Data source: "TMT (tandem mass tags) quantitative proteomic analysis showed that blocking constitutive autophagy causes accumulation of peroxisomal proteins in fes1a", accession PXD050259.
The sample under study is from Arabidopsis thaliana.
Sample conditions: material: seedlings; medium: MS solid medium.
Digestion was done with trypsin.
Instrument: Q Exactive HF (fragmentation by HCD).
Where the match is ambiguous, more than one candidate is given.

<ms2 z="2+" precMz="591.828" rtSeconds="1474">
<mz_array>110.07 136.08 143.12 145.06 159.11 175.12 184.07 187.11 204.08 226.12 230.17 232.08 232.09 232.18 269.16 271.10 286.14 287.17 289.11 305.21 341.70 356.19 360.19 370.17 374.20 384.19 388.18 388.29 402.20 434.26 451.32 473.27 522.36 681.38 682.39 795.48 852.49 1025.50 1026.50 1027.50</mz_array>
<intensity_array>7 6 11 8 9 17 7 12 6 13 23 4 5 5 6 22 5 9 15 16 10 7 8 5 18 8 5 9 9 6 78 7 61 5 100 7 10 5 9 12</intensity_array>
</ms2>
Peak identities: y1 +K(tmtpro) (451.32); y2 +A (522.36); y3 +C(cam) (682.39); y4 +I (795.48); y5 +G (852.49); b2 +VS (187.11); b5 +GSG (388.18); b3-H2O (226.12); b5-H2O (370.17); a2 (159.11); a5 (360.19); int. SG (145.06); int. C(cam)A-CO (204.08); int. C(cam)A (232.08); int. SGS (232.09); int. SGSG (289.11); whole tag (305.21)
Possible sequences:
1. VSGSGIC(cam)AK(tmtpro) - 99%
Elemental formula: C43[13C]7H88N12[15N]2O16S
Calculated mass: 1181.6399 Da
Backbone bonds with an ion: 6 of 8
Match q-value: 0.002
Precursor neutral mass: 1181.641 Da